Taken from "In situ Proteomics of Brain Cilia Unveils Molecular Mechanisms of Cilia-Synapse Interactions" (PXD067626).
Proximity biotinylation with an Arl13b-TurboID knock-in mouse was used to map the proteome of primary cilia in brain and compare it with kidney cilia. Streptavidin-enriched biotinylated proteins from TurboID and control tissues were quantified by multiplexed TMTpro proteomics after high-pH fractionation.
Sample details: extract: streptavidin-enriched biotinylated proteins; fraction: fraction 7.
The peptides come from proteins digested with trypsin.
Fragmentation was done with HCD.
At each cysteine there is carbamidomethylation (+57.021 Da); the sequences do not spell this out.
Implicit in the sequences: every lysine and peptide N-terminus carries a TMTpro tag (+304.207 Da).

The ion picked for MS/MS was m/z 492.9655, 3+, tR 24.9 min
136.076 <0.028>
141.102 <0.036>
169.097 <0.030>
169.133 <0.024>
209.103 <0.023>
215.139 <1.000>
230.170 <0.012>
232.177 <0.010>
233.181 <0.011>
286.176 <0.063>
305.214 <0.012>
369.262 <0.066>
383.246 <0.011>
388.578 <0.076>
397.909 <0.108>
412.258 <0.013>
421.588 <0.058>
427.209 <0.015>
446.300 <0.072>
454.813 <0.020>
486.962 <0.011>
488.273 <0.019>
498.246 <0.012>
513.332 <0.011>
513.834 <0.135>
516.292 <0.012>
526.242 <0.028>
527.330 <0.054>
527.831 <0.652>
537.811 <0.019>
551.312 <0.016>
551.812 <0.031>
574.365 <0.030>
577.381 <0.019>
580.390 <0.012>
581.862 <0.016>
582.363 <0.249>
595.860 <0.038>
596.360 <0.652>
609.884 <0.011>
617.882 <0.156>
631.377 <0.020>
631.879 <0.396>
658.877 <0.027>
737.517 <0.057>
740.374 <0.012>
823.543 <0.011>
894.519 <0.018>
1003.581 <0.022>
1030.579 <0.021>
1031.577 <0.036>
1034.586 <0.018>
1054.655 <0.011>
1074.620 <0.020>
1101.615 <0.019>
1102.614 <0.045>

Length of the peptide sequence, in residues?
Its length is 8 residues.

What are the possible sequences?
  KPGYHAPV [95%]

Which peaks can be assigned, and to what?
215.139 y2, 286.176 y3, 740.374 y7, 737.517 b1, 369.262 b1++, 446.300 b3++, 1054.655 b4, 527.831 b4++, 596.360 b5++, 631.879 b6++, 486.962 precursor-H2O+++, 141.102 int AP-CO, 169.097 int AP, 209.103 int HA, 526.242 int PGYHA, 136.076 imm. Y, 305.214 whole tag

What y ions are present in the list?
y2, y3 and y7.

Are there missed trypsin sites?
None were missed.